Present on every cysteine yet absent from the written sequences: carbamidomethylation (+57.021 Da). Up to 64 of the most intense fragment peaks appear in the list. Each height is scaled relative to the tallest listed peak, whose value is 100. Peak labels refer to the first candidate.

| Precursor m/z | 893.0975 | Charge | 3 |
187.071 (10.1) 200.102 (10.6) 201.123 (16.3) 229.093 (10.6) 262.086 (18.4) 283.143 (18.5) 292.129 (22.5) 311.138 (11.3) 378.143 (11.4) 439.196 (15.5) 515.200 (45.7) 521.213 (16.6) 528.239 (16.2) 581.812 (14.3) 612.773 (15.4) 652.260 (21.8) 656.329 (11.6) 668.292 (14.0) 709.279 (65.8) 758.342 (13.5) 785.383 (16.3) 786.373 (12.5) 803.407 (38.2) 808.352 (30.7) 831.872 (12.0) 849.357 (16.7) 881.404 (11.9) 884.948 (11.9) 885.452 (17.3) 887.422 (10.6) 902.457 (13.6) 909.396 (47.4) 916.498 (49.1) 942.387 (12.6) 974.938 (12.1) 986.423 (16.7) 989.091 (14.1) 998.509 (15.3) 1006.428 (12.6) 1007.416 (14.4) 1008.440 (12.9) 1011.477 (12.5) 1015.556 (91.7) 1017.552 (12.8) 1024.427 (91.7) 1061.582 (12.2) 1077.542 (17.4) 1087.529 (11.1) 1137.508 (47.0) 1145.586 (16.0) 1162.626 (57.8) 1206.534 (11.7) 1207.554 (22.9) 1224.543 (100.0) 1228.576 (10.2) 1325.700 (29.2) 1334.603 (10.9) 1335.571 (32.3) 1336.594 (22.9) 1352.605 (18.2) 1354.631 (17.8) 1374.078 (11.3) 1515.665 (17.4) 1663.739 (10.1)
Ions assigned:
ion	m/z
y3 +CQA	378.14
y4 +H	515.20
y5 +H	652.26
y6 +G	709.28
y7 +V	808.35
y8 +T	909.40
y9 +D	1024.43
y10 +L	1137.51
y11 +S	1224.54
y11^2	612.77
y12 +Q	1352.61
y13 +Y	1515.67
y13^2	758.34
y14^2 +F	831.87
y15^2 +V	881.40
y17^2 +FI	1011.48
b5	528.24
b6 +K	656.33
b7 +F	803.41
b8 +I	916.50
b9 +V	1015.56
b10 +F	1162.63
b10^2	581.81
b11 +Y	1325.70
b15^2	884.95
y2-H2O	200.10
y9-H2O	1006.43
y9-NH3	1007.42
y11-H2O	1206.53
y12-H2O	1334.60
y12-NH3	1335.57
y12-NH3^2	668.29
b7-H2O	785.38
b7-NH3	786.37
b10-NH3	1145.59
p-NH3^3	887.42
internal GE	187.07
internal SL	201.12
internal NN	229.09
internal FY-CO	283.14
internal YQ	292.13
internal FY	311.14
internal FYQ	439.20
b15^2 M+1	885.45
Peptide matches:
  LGENNKFIVFYQSLDTVGHHCQA - 0.99
Modifications: only the fixed ones
Elemental formula: C119H177N33O36S
Calculated monoisotopic mass: 2676.2755 Da
Error: -1.8 ppm
Matched intensity: 80%
Organism: Nasonia vitripennis
Order not shown by the fragments: L1-N5, C21-A23

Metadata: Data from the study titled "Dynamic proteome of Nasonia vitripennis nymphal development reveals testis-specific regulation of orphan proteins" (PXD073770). Biological source: Nasonia vitripennis. Cleavage enzyme: trypsin. Acquisition was done on Q Exactive HF.